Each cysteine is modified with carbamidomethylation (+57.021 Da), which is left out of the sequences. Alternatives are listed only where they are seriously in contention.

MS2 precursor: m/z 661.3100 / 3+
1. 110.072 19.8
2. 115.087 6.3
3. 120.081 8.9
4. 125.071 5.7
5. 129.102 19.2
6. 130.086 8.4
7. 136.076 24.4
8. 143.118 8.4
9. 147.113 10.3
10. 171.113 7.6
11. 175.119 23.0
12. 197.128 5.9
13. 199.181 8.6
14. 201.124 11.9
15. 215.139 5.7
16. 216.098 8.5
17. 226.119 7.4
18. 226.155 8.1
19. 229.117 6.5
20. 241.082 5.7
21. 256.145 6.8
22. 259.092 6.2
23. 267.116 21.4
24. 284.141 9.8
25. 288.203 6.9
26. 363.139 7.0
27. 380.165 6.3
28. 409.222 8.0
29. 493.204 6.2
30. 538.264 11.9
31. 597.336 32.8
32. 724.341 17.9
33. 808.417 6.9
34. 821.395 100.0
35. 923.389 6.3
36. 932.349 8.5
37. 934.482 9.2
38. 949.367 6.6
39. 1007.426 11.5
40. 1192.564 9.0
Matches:
1) QHNPNNDEVIPWEAYR [very high, 99%]
Modifications: none; Precursor mass error: +0.2 ppm; Share of listed intensity explained: 54%; Bond coverage: 8 of 15; Protein: Reticulocalbin-3 (LOC118263435, A0A2H1WQL7); Position in protein: 114-129; Protein's organism: Spodoptera frugiperda; Precursor neutral mass: 1980.908 Da
Matched peaks: 821.395 is y6 | 136.076 is imm Y | 175.119 is y1 | 110.072 is imm H | 724.341 is y5 | 538.264 is y4 | 201.124 is EV-CO internal | 284.141 is PW internal | 934.482 is y7 | 932.349 is b8-NH3 | 409.222 is y3 | 363.139 is b3-NH3 | 256.145 is PW-CO internal | 949.367 is b8 | 229.117 is EV internal | 380.165 is b3

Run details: Species listed for the study: Spodoptera frugiperda and Trichoplusia ni. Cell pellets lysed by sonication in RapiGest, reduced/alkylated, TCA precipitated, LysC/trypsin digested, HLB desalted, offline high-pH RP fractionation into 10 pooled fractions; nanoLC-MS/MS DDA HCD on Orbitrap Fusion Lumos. Recorded for this sample: strain: Sf21; material: cells; extract: tryptic peptides, high pH reversed-phase prefractionated; method: MaxQuant Andromeda peak list, HCD FTMS. The peptides result from digestion with trypsin. These are deconvoluted peaks, so an ion of higher charge, the precursor included, can appear at its 1+ m/z.